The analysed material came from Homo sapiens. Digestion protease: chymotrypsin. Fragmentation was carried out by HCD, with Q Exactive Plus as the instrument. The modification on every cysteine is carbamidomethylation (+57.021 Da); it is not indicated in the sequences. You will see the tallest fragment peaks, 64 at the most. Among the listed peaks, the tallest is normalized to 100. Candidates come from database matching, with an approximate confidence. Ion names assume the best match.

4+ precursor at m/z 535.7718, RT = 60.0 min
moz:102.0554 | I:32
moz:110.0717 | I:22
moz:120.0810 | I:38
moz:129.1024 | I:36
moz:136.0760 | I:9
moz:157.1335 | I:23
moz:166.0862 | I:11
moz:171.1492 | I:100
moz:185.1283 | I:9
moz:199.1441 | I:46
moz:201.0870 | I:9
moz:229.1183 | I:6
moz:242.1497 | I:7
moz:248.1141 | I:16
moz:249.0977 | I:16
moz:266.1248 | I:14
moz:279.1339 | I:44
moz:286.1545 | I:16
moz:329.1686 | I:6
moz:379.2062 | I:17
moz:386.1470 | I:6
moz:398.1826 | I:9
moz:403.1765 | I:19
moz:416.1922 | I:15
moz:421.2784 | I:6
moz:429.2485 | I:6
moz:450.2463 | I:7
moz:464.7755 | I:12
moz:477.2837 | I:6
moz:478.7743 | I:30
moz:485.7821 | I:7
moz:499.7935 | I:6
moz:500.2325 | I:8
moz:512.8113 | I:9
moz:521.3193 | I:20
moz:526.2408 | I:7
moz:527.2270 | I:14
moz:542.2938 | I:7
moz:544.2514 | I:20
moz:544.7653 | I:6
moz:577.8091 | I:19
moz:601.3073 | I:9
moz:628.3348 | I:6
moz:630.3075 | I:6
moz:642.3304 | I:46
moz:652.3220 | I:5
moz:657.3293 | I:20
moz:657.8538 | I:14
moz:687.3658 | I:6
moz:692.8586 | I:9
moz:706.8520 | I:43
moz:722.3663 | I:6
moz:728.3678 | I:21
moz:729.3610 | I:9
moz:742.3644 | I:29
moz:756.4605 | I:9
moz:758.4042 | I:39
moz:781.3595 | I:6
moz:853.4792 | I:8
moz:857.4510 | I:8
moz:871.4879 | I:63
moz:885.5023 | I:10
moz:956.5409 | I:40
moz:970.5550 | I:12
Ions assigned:
102.0554  imm(E)
110.0717  imm(H)
136.0760  imm(Y)
279.1339  y2
329.1686  y5(2+)
379.2062  int. LQH
386.1470  b3-NH3
398.1826  y3-H2O
403.1765  b3
416.1922  y3
450.2463  int. ALQH
500.2325  b4
526.2408  y4-H2O
527.2270  y4-NH3
542.2938  b9(2+)
544.2514  y4
577.8091  b10(2+)
642.3304  b11(2+)
657.3293  y5
706.8520  b12(2+)
728.3678  y6
742.3644  b13(2+)
Peptide candidates:
1. KCNPVQRISAEEALQHPY (confident)
PTMs: only the fixed ones
Chemical formula: C92H146N28O29S
Monoisotopic mass: 2139.0531 Da
Matched intensity: 37%
Backbone bonds with an ion: 10 of 17
Protein: Cyclin-dependent kinase 5 (CDK5, Q00535)
Residues: 268-285
Species: Homo sapiens